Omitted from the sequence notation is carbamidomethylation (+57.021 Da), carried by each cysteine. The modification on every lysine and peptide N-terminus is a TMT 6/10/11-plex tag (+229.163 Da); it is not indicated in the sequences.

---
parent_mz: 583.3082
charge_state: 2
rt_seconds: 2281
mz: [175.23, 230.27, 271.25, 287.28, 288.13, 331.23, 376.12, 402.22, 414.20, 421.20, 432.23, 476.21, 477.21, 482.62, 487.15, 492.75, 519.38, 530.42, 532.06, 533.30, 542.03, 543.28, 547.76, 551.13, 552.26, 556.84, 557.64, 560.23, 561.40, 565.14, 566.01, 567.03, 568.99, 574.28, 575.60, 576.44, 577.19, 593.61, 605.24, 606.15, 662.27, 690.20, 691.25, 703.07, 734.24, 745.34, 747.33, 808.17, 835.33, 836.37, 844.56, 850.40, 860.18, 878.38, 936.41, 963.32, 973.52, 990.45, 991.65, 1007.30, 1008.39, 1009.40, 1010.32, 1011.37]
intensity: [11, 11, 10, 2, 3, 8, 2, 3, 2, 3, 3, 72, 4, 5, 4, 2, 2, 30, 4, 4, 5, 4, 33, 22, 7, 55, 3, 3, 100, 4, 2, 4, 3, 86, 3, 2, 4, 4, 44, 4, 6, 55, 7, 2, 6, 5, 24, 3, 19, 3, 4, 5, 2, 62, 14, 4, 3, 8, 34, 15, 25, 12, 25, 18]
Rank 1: TTEEGMIR [99%]
Calculated mass: 1164.6012 Da; Intensity explained: 60%; Bond coverage: 7 of 7; Species: Mus musculus; Residues the ladder does not order: none
What each peak is: y1 = 175.23, y2 = 288.13, b1 = 331.23, y3-NH3 = 402.22, b2-H2O = 414.20, b2 = 432.23, y4 = 476.21, y4 isotope = 477.21, a3 = 533.30, b3 = 561.40, precursor-H2O++ = 574.28, y5 = 605.24, y5 isotope = 606.15, b4 = 690.20, b4 isotope = 691.25, y6 = 734.24, b5 = 747.33, y7 = 835.33, y7 isotope = 836.37, a6 = 850.40, b6 = 878.38, b7-H2O = 973.52, b7 = 991.65

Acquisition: Taxon: Mus musculus. Digestion enzyme: trypsin. Precursors were fragmented using CID. MS2 resolution: low (0.5 m/z tolerance).